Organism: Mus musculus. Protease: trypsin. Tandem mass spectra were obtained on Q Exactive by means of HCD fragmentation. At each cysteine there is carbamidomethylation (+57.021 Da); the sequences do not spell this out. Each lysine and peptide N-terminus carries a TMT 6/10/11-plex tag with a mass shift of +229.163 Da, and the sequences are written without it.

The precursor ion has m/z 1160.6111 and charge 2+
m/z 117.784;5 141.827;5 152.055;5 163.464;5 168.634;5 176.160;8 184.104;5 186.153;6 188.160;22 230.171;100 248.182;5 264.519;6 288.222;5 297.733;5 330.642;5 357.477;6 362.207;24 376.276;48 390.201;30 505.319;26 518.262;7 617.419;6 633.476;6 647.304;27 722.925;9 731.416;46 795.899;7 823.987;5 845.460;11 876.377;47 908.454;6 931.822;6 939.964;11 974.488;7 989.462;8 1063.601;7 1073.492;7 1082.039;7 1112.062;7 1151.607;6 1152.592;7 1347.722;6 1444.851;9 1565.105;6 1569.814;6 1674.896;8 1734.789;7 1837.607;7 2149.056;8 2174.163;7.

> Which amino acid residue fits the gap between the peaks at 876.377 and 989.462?
Peak-to-peak difference 113.085; matches leucine or isoleucine (L/I), residue mass 113.084.

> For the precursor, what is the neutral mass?
Evaluating 2 × (m/z − 1.00728) gives 2319.208 Da.

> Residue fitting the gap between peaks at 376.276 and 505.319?
The residue matching the gap of 129.043 is glutamate (E), residue mass 129.043.

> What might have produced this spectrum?
CQEGGDIKENPEEK (confident)

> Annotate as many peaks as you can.
230.171 whole tag
376.276 y1
876.377 b6
731.416 y4
390.201 b1
647.304 b3
505.319 y2
362.207 a1
845.460 y5
1444.851 y8
722.925 y8++
989.462 b7
518.262 b2
1151.607 precursor-H2O++
908.454 b12++

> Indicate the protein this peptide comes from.
Junctophilin-1 (Jph1, Q9ET80), residues 428 to 441.